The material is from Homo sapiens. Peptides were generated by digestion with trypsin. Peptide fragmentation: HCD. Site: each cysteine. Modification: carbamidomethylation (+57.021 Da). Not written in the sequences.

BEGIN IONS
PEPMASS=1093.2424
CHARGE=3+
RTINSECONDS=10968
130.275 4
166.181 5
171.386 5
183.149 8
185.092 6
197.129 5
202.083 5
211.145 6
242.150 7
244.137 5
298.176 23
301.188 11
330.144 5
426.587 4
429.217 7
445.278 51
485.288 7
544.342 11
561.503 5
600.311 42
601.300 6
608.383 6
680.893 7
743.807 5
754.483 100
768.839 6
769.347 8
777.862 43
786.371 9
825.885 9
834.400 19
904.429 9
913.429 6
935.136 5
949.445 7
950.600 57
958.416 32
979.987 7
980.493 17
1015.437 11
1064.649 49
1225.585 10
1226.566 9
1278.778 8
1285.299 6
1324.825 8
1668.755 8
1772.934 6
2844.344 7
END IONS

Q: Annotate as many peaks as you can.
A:
445.278 → y4
544.342 → y5
754.483 → y7
950.600 → y9
1064.649 → y10
1278.778 → y12
244.137 → b2
485.288 → b4
600.311 → b5
786.371 → b7
958.416 → b9
1015.437 → b10
1225.585 → b12
777.862 → b15^2
834.400 → b16^2
913.429 → b18^2
769.347 → b7-17
825.885 → b16-17^2
904.429 → b18-18^2
183.149 → internal PL-28
197.129 → internal PV
202.083 → internal SN
211.145 → internal PL
242.150 → internal QL
298.176 → internal PLS

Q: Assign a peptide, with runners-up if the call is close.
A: RSQLDGEGDGPLSNQLSASSTINPVPLVGLQK (confidence 0.99)

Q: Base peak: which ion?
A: m/z 754.483 = y7; the last 7 residues (PLVGLQK), charge 1+.

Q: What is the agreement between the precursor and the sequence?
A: Using the theoretical m/z of 1093.2389, one obtains an error of +3.2 ppm.

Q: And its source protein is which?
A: Rab GTPase-activating protein 1 (RABGAP1, Q9Y3P9), residues 85 to 116.